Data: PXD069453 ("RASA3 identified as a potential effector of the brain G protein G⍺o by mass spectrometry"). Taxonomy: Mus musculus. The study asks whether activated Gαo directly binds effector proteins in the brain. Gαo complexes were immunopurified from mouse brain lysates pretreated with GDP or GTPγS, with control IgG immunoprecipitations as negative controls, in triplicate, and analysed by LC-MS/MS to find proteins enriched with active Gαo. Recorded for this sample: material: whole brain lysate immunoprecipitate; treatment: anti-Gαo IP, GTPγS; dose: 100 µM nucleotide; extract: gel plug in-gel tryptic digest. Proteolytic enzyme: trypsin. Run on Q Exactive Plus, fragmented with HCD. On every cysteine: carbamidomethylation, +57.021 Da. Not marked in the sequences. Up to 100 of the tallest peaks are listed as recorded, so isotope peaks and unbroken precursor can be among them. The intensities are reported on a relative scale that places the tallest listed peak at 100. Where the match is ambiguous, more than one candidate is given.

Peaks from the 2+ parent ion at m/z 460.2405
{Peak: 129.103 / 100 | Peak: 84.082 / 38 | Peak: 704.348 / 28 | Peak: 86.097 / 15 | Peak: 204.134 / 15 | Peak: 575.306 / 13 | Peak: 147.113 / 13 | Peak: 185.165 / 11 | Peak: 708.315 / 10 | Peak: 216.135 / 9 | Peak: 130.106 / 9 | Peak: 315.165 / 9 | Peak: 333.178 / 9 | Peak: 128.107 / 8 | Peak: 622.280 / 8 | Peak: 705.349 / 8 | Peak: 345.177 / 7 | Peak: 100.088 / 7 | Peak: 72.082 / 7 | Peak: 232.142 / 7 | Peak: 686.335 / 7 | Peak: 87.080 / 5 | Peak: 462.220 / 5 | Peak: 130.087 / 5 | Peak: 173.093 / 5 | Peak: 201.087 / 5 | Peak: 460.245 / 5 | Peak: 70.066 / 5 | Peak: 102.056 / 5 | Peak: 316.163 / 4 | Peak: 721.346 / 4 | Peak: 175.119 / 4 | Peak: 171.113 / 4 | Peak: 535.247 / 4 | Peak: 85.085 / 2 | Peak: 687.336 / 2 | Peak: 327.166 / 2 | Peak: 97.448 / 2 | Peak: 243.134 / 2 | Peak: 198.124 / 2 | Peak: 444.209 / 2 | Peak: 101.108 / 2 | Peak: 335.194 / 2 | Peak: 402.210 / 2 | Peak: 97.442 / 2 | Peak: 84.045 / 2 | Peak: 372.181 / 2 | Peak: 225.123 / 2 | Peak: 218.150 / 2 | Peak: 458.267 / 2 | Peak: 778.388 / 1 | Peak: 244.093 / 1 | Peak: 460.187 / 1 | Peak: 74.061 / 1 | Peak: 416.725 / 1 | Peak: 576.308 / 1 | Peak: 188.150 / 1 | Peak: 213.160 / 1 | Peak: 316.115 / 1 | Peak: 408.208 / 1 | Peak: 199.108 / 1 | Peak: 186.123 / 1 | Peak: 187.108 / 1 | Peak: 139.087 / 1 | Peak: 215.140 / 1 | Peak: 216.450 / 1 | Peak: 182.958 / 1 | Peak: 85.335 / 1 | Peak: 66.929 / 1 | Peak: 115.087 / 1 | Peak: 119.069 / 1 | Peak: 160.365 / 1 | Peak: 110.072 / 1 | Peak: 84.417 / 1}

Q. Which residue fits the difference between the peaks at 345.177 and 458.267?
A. gap=113.090; residue=leucine or isoleucine (L/I); residue mass=113.084

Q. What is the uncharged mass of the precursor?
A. 918.466 Da [(m/z − 1.00728) × 2].

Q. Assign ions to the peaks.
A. [(84.045, "Imm-E-H2O"), (84.082, "Imm-K-NH3"), (85.085, "Imm-K-NH3 13C"), (86.097, "Imm-L/I"), (101.108, "Imm-K"), (102.056, "Imm-E"), (129.103, "y1-H2O+"), (130.087, "y1-NH3+"), (130.106, "y1-H2O+ 13C"), (147.113, "y1+"), (186.123, "y2-H2O+"), (187.108, "y2-NH3+"), (198.124, "b2-H2O+"), (199.108, "b2-NH3+"), (204.134, "y2+"), (216.135, "b2+"), (315.165, "y3-H2O+"), (316.115, "internal EEG"), (327.166, "b3-H2O+"), (333.178, "y3+"), (345.177, "b3+"), (408.208, "y7-NH3++"), (416.725, "y7++"), (444.209, "y4-H2O+"), (458.267, "b4+"), (460.245, "prec++"), (462.220, "y4+"), (575.306, "y5+"), (576.308, "y5+ 13C"), (686.335, "y6-H2O+"), (687.336, "y6-H2O+ 13C"), (704.348, "y6+"), (705.349, "y6+ 13C")]

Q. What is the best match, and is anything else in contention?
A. SKELEEGK
Probability correct: 0.99

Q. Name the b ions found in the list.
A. b2, b3 and b4.

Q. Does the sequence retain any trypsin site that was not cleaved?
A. Uncut after K2; total 1.

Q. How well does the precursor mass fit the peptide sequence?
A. Error in ppm: +0.7 (calculated m/z 460.2402).